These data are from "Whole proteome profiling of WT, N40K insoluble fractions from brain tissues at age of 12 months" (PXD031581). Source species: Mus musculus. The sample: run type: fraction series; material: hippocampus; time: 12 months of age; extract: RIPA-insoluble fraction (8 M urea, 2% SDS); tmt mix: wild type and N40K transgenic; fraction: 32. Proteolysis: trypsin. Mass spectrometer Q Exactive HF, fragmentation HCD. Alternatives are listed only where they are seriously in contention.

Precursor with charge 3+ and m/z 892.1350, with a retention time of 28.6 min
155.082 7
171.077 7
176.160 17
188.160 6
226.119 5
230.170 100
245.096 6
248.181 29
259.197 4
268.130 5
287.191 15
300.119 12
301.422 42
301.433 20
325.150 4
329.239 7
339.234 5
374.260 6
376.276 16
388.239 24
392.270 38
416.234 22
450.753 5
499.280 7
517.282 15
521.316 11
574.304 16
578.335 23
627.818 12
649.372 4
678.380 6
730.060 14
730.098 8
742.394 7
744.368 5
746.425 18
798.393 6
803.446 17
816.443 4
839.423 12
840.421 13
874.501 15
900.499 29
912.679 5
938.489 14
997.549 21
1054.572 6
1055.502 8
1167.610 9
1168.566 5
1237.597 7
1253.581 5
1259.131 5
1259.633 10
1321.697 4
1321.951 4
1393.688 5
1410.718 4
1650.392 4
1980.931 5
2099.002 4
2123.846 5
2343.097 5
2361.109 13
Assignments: no assignments
Best match: none found